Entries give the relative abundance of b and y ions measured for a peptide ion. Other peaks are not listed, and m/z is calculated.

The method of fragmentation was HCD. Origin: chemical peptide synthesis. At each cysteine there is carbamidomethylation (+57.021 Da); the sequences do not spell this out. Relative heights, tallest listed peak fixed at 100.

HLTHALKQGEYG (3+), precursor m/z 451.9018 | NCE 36
239.10 ... 52 <y2>; 245.13 ... 87 <b4²⁺>; 251.15 ... 100 <b2>; 280.65 ... 38 <b5²⁺>; 337.19 ... 13 <b6²⁺>; 352.20 ... 42 <b3>; 401.24 ... 5 <b7²⁺>; 433.22 ... 5 <y8²⁺>
465.27 ... 12 <b8²⁺>; 489.26 ... 43 <b4>; 493.78 ... 6 <b9²⁺>; 558.30 ... 6 <b10²⁺>; 560.29 ... 59 <b5>; 673.38 ... 42 <b6>; 681.32 ... 12 <y6>; 794.40 ... 4 <y7>
801.47 ... 3 <b7>; 865.44 ... 9 <y8>

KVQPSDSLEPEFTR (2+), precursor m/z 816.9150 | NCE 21
175.12 ... 6 <y1>; 228.17 ... 6 <b2>; 276.17 ... 3 <y2>; 356.23 ... 60 <b3>; 423.24 ... 9 <y3>; 540.31 ... 3 <b5>; 639.30 ... 19 <y11²⁺>; 649.33 ... 47 <y5>
655.34 ... 29 <b6>; 703.33 ... 36 <y12²⁺>; 742.37 ... 4 <b7>; 752.87 ... 13 <y13²⁺>; 855.46 ... 4 <b8>; 891.46 ... 5 <y7>; 978.49 ... 33 <y8>; 984.50 ... 27 <b9>
1093.52 ... 4 <y9>; 1180.55 ... 3 <y10>; 1210.59 ... 5 <b11>; 1277.60 ... 100 <y11>; 1357.66 ... 2 <b12>; 1405.66 ... 9 <y12>; 1458.71 ... 3 <b13>; 1504.73 ... 9 <y13>

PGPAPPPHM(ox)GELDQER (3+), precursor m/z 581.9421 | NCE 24
155.08 ... 11 <b2>; 175.12 ... 5 <y1>; 252.13 ... 4 <b3>; 323.17 ... 28 <b4>; 376.20 ... 4 <b8²⁺>; 420.22 ... 6 <b5>; 432.22 ... 4 <y3>; 449.72 ... 9 <b9²⁺>
542.75 ... 5 <b11²⁺>; 614.27 ... 5 <y10²⁺>; 662.80 ... 5 <y11²⁺>; 711.33 ... 100 <y12²⁺>; 746.85 ... 10 <y13²⁺>; 795.37 ... 17 <y14²⁺>; 823.88 ... 31 <y15²⁺>; 993.43 ... 4 <y8>

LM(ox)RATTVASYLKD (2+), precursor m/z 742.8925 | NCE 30
262.14 ... 100 <y2>; 375.22 ... 26 <y3>; 395.22 ... 6 <b7²⁺>; 430.74 ... 9 <b8²⁺>; 474.25 ... 18 <b9²⁺>; 538.29 ... 12 <y4>; 555.78 ... 9 <b10²⁺>; 625.32 ... 13 <y5>
696.36 ... 11 <y6>; 789.43 ... 11 <b7>; 860.47 ... 21 <b8>; 947.50 ... 33 <b9>; 1110.56 ... 57 <b10>; 1223.65 ... 86 <b11>; 1224.66 ... 47 <y11>

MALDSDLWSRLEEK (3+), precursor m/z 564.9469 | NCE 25
147.11 ... 2 <y1>; 203.08 ... 24 <b2>; 276.16 ... 4 <y2>; 316.17 ... 3 <b3>; 381.21 ... 1 <y6²⁺>; 405.20 ... 1 <y3>; 431.20 ... 1 <b4>; 474.25 ... 1 <y7²⁺>
518.23 ... 1 <b5>; 518.28 ... 1 <y4>; 530.79 ... 4 <y8²⁺>; 588.31 ... 2 <y9²⁺>; 631.82 ... 15 <y10²⁺>; 633.25 ... 1 <b6>; 644.82 ... 1 <b11²⁺>; 674.38 ... 1 <y5>
689.34 ... 36 <y11²⁺>; 709.34 ... 1 <b12²⁺>; 745.88 ... 100 <y12²⁺>; 761.42 ... 1 <y6>; 781.40 ... 72 <y13²⁺>; 947.49 ... 2 <y7>; 1060.58 ... 1 <y8>; 1175.61 ... 1 <y9>
1262.64 ... 1 <y10>; 1288.64 ... 1 <b11>; 1377.66 ... 1 <y11>

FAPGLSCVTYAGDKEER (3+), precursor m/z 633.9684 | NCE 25
175.12 ... 2 <y1>; 219.11 ... 22 <b2>; 281.15 ... 2 <y4²⁺>; 304.16 ... 6 <y2>; 316.17 ... 1 <b3>; 338.67 ... 1 <y5²⁺>; 367.18 ... 1 <y6²⁺>; 373.19 ... 1 <b4>
402.70 ... 2 <y7²⁺>; 433.20 ... 1 <y3>; 484.23 ... 2 <y8²⁺>; 486.27 ... 1 <b5>; 534.75 ... 1 <y9²⁺>; 584.29 ... 1 <y10²⁺>; 664.30 ... 6 <y11²⁺>; 676.33 ... 1 <y5>
707.82 ... 21 <y12²⁺>; 733.33 ... 5 <b7>; 733.35 ... 5 <y6>; 734.35 ... 1 <b14²⁺>; 764.36 ... 8 <y13²⁺>; 792.87 ... 26 <y14²⁺>; 804.38 ... 3 <y7>; 832.40 ... 2 <b8>
841.40 ... 100 <y15²⁺>; 876.91 ... 2 <y16²⁺>; 967.45 ... 2 <y8>; 1068.50 ... 2 <y9>; 1167.55 ... 1 <b11>; 1167.56 ... 1 <y10>; 1327.59 ... 1 <y11>; 1414.63 ... 1 <y12>

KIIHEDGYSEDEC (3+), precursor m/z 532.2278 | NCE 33
179.05 ... 100 <y1>; 242.19 ... 2 <b2>; 246.67 ... 1 <b4²⁺>; 308.09 ... 2 <y2>; 311.19 ... 1 <b5²⁺>; 355.27 ... 4 <b3>; 368.70 ... 1 <b6²⁺>; 397.21 ... 2 <b7²⁺>
423.12 ... 1 <y3>; 478.75 ... 5 <b8²⁺>; 492.33 ... 4 <b4>; 522.26 ... 7 <b9²⁺>; 586.78 ... 3 <b10²⁺>; 621.37 ... 2 <b5>; 644.30 ... 8 <b11²⁺>; 708.82 ... 1 <b12²⁺>
736.40 ... 2 <b6>; 793.42 ... 2 <b7>; 956.48 ... 5 <b8>; 1043.52 ... 2 <b9>; 1172.56 ... 1 <b10>; 1287.59 ... 1 <b11>

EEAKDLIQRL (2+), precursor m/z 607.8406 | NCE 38
132.10 ... 1 <y1>; 259.09 ... 23 <b2>; 288.20 ... 9 <y2>; 330.13 ... 2 <b3>; 416.26 ... 32 <y3>; 443.28 ... 10 <y7²⁺>; 458.22 ... 1 <b4>; 478.80 ... 6 <y8²⁺>
529.35 ... 51 <y4>; 542.29 ... 11 <b9²⁺>; 543.32 ... 1 <y9²⁺>; 573.25 ... 4 <b5>; 642.43 ... 63 <y5>; 686.34 ... 2 <b6>; 757.46 ... 100 <y6>; 799.42 ... 1 <b7>
885.55 ... 22 <y7>; 956.59 ... 24 <y8>; 1085.63 ... 1 <y9>

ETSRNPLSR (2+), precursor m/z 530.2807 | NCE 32
175.12 ... 87 <y1>; 231.10 ... 10 <b2>; 262.15 ... 21 <y2>; 294.64 ... 3 <b5²⁺>; 343.17 ... 7 <b6²⁺>; 371.72 ... 6 <y6²⁺>; 375.24 ... 8 <y3>; 415.24 ... 11 <y7²⁺>
465.76 ... 100 <y8²⁺>; 472.29 ... 80 <y4>; 474.23 ... 17 <b4>; 586.33 ... 58 <y5>; 588.27 ... 51 <b5>; 685.33 ... 3 <b6>; 798.41 ... 24 <b7>; 885.44 ... 37 <b8>

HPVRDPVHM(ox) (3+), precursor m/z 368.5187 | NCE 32
166.05 ... 100 <y1>; 235.12 ... 32 <b2>; 303.11 ... 81 <y2>; 303.16 ... 43 <b5²⁺>; 334.19 ... 26 <b3>; 351.69 ... 41 <b6²⁺>; 401.22 ... 85 <b7²⁺>; 402.18 ... 5 <y3>
469.75 ... 8 <b8²⁺>; 483.74 ... 36 <y8²⁺>; 490.29 ... 7 <b4>; 499.23 ... 16 <y4>; 605.32 ... 30 <b5>; 702.37 ... 12 <b6>; 801.44 ... 66 <b7>